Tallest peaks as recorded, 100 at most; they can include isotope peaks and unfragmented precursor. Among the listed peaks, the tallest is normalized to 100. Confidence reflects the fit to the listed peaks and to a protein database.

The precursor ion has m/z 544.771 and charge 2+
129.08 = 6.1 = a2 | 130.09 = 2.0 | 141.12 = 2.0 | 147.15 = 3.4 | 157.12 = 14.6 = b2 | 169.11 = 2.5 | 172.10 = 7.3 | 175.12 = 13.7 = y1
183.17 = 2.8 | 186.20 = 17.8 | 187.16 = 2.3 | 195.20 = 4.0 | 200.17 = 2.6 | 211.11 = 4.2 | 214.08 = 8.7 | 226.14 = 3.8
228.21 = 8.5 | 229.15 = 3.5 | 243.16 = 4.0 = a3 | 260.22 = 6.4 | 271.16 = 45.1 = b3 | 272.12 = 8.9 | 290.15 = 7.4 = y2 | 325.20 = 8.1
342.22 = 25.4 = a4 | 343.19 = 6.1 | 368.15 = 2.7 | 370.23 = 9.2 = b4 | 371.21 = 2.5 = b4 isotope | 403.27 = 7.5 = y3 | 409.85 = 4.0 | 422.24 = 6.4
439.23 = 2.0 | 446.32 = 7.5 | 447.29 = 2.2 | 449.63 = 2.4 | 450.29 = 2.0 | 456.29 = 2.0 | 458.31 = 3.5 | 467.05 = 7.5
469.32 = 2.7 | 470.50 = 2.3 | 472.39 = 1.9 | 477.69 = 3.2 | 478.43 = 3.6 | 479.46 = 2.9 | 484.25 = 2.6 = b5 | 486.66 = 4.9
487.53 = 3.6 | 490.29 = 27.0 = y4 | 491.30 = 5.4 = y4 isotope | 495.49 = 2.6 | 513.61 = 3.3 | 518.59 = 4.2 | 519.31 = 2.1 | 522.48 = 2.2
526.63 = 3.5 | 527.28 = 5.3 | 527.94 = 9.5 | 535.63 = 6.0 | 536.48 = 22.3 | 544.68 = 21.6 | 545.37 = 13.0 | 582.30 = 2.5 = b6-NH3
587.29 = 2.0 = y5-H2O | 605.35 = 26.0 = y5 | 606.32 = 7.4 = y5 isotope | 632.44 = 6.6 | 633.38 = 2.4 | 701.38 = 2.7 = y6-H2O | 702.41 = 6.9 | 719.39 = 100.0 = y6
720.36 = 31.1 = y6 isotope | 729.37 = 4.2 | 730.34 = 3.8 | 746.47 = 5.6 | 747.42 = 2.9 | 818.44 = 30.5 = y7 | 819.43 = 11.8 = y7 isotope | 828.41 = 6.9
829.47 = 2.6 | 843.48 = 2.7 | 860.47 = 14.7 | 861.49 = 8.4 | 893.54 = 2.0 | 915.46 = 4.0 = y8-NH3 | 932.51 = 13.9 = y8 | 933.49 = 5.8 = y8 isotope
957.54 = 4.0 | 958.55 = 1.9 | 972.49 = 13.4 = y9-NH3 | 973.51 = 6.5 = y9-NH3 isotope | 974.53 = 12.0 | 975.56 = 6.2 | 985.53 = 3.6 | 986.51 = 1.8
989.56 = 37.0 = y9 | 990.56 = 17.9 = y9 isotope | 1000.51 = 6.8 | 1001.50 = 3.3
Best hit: VGNVNDSLDR - 99%
Calculated monoisotopic mass: 1087.5258 Da
Backbone bonds with an ion: 9 of 9
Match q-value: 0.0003
Protein: Phage shock protein A, PspA (Ccel_0025, B8I3T6)
Taxon: Ruminiclostridium cellulolyticum

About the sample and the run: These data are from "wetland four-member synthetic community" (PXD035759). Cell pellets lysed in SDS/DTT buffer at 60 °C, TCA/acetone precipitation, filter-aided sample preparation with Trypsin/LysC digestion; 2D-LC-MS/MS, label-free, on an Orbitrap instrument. Digestion enzyme: trypsin. Spectra were recorded on LTQ Orbitrap Elite using HCD fragmentation. Fragment tolerance: 0.5 m/z.